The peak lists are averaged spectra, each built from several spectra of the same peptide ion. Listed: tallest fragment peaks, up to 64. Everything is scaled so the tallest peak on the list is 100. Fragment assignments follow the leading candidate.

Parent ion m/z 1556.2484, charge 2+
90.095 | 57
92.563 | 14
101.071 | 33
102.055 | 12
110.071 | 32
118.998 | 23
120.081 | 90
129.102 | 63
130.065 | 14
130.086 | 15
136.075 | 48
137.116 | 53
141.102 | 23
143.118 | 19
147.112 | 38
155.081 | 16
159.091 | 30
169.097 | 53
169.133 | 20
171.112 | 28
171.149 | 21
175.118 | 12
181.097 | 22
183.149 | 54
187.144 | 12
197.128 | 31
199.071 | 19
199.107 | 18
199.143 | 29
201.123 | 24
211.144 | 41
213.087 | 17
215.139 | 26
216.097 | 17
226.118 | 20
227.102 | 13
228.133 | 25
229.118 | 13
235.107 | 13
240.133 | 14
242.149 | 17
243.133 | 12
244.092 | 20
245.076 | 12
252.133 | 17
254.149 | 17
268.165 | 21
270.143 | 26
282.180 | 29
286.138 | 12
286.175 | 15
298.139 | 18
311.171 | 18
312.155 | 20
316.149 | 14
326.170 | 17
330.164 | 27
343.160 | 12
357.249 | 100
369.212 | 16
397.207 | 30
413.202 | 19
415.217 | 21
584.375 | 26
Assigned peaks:
357.249  y3
129.102  y1-18
147.112  y1
397.207  b4-18
199.143  b2
584.375  y6
171.149  a2
415.217  b4
268.165  b3-18
286.175  b3
130.086  y1-17
102.055  imm. E
Sequences that fit: {"VVSEITESN(deam)GSSSMASVCGASLALMDAGVPIK": "possible"}

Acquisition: This one is from Escherichia coli. How were the ions fragmented? By HCD.